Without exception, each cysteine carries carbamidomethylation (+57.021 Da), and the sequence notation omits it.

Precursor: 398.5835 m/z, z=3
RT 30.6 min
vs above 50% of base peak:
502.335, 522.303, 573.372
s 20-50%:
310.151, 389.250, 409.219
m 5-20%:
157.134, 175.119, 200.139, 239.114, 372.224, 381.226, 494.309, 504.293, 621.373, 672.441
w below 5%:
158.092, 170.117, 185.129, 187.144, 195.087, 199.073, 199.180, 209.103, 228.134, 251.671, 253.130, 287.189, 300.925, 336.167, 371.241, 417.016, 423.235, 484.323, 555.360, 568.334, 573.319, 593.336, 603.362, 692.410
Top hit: THAVLVALK[hydroxyisobutyryl]R (0.45); alternatively THAVLVAIK[hydroxyisobutyryl]R (0.45)
Leucine and isoleucine cannot be told apart here.
Observed mass: 1192.729 Da
Fragment annotation (top candidate): 157.13 -> internal AL-CO | 158.09 -> y1-NH3 | 175.12 -> y1 | 185.13 -> internal AL | 209.10 -> internal HA | 239.11 -> b2 | 251.67 -> y3^2 | 287.19 -> y4^2 | 310.15 -> b3 | 371.24 -> y2-H2O | 372.22 -> y2-NH3 | 381.23 -> a4 | 389.25 -> y2 | 409.22 -> b4 | 484.32 -> y3-H2O | 494.31 -> a5 | 502.34 -> y3 | 504.29 -> b5-H2O | 522.30 -> b5 | 555.36 -> y4-H2O | 573.37 -> y4 | 603.36 -> b6-H2O | 621.37 -> b6 | 672.44 -> y5 | 692.41 -> b7

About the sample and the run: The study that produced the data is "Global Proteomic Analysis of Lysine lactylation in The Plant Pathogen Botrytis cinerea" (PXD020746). Proteome-wide survey of lysine lactylation in the necrotrophic plant pathogen Botrytis cinerea. Mycelial proteins from a pooled set of cultures were digested, lactylated peptides were enriched with a pan anti-lactyllysine antibody and identified by LC-MS/MS; there is no comparison between conditions. Mycelia grown in YEPD, lysed in urea buffer, TCA/acetone precipitated, trypsin digested, high-pH reverse-phase fractionated, anti-lactyllysine immunoaffinity enriched; nanoLC C18 reversed-phase, Q Exactive Orbitrap data-dependent MS/MS. Sample details: organism: Botrytis cinerea; strain: B05.10; material: mycelium; genotype: wild type; medium: YEPD; extract: anti-lactyllysine enriched tryptic peptides. Digestion was done with trypsin. Fragmentation was carried out by HCD, with Q Exactive HF as the instrument.